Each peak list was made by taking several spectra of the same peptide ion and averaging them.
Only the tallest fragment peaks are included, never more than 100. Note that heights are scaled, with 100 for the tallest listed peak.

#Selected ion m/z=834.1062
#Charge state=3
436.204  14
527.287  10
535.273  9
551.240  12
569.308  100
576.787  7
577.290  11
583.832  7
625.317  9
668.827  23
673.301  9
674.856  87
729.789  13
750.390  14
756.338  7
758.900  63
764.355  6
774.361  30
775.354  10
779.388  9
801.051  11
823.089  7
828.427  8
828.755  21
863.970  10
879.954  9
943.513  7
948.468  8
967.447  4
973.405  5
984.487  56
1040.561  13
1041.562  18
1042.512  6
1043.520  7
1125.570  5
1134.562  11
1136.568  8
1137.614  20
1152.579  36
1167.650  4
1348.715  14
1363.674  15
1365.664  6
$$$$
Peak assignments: y9 at 943.513, y10 at 1040.561, y11 at 1137.614, y11²⁺ at 569.308, y13 at 1348.715, y13²⁺ at 674.856, y15²⁺ at 758.900, y17²⁺ at 863.970, b7 at 673.301, b8 at 774.361, b10 at 984.487, b12 at 1152.579, b14 at 1363.674, y15-NH3²⁺ at 750.390, b8-H2O at 756.338, b12-H2O at 1134.562, precursor-NH3³⁺ at 828.427, b8 isotope at 775.354, precursor-NH3³⁺ isotope at 828.755, y10 isotope at 1041.562
Peptide matches:
1. QPSTTASTPIPAPNPPPPSLSSSLR, probability 0.90
Explained intensity: 72%
Stretches of unproven order: Q1-S7, P9-I10, P11-A12, P13-N14, P17-R25

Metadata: Organism of origin: Zea mays. Fragmentation was done with CID.